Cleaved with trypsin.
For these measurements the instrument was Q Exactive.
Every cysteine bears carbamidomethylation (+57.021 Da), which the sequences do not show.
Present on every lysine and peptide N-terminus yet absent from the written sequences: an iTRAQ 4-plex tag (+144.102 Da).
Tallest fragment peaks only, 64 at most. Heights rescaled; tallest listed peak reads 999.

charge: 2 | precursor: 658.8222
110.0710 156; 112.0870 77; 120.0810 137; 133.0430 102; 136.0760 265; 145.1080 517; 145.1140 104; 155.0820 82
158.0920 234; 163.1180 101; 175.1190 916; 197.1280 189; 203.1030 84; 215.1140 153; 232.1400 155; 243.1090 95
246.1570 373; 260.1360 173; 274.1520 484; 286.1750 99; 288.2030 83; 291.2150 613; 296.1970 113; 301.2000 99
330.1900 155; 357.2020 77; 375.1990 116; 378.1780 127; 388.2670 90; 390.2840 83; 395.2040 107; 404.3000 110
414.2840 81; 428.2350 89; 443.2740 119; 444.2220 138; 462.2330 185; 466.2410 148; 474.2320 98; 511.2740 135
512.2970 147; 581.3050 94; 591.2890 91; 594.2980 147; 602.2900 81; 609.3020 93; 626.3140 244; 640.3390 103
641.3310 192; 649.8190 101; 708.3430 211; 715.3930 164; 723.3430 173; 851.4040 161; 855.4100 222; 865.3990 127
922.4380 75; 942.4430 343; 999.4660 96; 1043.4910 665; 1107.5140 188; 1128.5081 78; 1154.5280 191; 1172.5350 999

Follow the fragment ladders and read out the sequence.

With a charge of 2+, the precursor at m/z 658.8222 amounts to 1315.630 Da as a neutral molecule.

y series, C-terminal end first, starting from the mass of water plus a proton (19.018):
y1 175.1190: +156.1012 = R
y2 232.1400: +57.0210 = G
y3 395.2040: +163.0640 = Y
y4 466.2410: +71.0370 = A
y5 594.2980: +128.0570 = Q
y6 708.3430: +114.0450 = N
y7 855.4100: +147.0670 = F
y8 942.4430: +87.0330 = S
y9 1043.4910: +101.0480 = T
The whole peptide (MH+) lies 273.15 above the last y ion, matching E with the terminal +144.10

b series, N-terminal residue first, counted from a proton (1.007):
b1 274.1520: +273.1447 = E with the terminal +144.10
b2 375.1990: +101.0470 = T
b3 462.2330: +87.0340 = S
b4 609.3020: +147.0690 = F
b5 723.3430: +114.0410 = N
b6 851.4040: +128.0610 = Q
b7 922.4380: +71.0340 = A
Delta (MH+ - H2O - last b): 376.19 = residues left unassigned

The match is ETSFNQAYGR (calculated mass 1315.628 Da).

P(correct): 0.99
Peak identities: 175.1190 [y1]; 232.1400 [y2]; 395.2040 [y3]; 466.2410 [y4]; 594.2980 [y5]; 708.3430 [y6]; 855.4100 [y7]; 942.4430 [y8]; 1043.4910 [y9]; 274.1520 [b1]; 375.1990 [b2]; 462.2330 [b3]; 609.3020 [b4]; 723.3430 [b5]; 851.4040 [b6]; 922.4380 [b7]; 158.0920 [y1-NH3]; 215.1140 [y2-NH3]; 378.1780 [y3-NH3]; 444.2220 [b3-H2O]; 591.2890 [b4-H2O]; 246.1570 [a1]; 581.3050 [a4]; 649.8190 [precursor-H2O 2+]; 243.1090 [int NQ]; 112.0870 [immonium R-NH3]; 120.0810 [immonium F]; 136.0760 [immonium Y]; 145.1080 [tag ion]